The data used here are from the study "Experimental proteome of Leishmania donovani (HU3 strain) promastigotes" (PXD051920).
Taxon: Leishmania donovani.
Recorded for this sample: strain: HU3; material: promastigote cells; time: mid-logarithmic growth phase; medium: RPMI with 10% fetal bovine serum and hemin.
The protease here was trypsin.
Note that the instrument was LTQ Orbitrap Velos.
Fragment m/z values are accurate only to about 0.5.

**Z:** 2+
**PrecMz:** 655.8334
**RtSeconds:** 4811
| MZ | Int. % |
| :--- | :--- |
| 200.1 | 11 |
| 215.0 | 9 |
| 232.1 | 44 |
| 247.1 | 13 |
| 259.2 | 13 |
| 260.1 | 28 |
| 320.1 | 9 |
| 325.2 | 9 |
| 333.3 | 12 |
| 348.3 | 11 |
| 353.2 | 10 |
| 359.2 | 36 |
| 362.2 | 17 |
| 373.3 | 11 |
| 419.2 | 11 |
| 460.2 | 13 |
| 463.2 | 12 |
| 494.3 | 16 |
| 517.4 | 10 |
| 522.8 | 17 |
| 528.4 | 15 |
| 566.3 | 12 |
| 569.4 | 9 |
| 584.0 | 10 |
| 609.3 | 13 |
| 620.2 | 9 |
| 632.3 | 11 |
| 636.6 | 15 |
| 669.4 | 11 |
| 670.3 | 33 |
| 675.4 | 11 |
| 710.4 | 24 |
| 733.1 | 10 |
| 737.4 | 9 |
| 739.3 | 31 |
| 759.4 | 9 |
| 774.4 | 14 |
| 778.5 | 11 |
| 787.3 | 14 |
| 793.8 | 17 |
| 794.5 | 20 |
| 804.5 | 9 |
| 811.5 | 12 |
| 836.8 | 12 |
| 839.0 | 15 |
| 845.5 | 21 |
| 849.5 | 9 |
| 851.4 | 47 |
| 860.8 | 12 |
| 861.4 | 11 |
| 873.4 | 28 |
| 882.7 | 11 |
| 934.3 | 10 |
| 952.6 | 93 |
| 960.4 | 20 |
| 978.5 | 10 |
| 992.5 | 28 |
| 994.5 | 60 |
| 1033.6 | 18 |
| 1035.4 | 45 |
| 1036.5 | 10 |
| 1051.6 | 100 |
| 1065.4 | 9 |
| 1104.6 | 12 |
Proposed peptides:
- C[+57.0215]VVTGGTGFVGTR, firm
PTMs: carbamidomethylation on C1; Molecular formula: C55H91N17O18S; Monoisotopic mass: 1309.6449 Da; Precursor neutral mass: 1309.652 Da
What each peak is:
232.1,a2
259.2,y2-NH3
260.1,b2
333.3,y3
359.2,b3
460.2,b4
517.4,b5
675.4,b7
737.4,y7
794.5,y8
851.4,y9
861.4,b9-H2O
952.6,y10
960.4,b10-H2O
978.5,b10
1033.6,y11-H2O
1035.4,b11
1036.5,b11 iso1
1051.6,y11